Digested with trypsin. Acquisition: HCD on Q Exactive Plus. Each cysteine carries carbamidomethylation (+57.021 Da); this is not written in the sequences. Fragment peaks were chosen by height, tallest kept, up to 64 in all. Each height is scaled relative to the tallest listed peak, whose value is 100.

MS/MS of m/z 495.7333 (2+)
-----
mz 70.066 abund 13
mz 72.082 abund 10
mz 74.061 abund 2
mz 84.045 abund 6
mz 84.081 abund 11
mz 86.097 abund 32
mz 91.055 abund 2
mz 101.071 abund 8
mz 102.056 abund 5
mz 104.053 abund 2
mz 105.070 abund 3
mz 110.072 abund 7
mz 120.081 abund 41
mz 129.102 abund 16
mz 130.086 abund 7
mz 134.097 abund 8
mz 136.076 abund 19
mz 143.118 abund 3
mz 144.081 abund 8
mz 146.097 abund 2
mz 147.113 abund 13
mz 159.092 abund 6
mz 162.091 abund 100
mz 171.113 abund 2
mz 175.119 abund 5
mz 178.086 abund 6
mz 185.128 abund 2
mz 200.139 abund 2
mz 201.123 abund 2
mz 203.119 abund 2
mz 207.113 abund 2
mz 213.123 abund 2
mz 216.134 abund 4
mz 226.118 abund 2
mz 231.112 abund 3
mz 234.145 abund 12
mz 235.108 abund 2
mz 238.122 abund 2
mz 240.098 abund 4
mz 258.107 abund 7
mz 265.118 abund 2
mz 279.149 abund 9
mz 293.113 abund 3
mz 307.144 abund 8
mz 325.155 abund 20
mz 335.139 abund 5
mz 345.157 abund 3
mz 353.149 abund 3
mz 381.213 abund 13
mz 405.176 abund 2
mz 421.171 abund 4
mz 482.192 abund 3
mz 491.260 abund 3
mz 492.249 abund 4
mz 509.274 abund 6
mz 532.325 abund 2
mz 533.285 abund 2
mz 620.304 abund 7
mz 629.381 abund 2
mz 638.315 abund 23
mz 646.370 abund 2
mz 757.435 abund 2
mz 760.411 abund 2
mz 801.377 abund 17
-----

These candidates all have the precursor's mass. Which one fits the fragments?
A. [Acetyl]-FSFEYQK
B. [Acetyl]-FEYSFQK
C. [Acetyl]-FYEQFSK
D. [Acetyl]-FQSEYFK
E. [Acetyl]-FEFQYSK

(C)
b and y ions matched: 2 for A, 4 for B, 8 for C, 3 for D and 3 for E.

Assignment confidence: 90%
Fragment annotation:
84.045 → imm(E-H2O)
84.081 → imm(K-NH3)
101.071 → imm(Q)
102.056 → imm(E)
120.081 → imm(F)
129.102 → y1-H2O
130.086 → y1-NH3
136.076 → imm(Y)
147.113 → y1
162.091 → a1
207.113 → internal FS-CO
216.134 → y2-H2O
234.145 → y2
235.108 → internal FS
240.098 → internal EQ-H2O
258.107 → internal EQ
265.118 → internal YE-CO
293.113 → internal YE
325.155 → a2
335.139 → b2-H2O
353.149 → b2
381.213 → y3
405.176 → internal EQF
421.171 → internal YEQ
482.192 → b3
491.260 → y4-H2O
492.249 → y4-NH3
509.274 → y4
620.304 → y5-H2O
638.315 → y5
801.377 → y6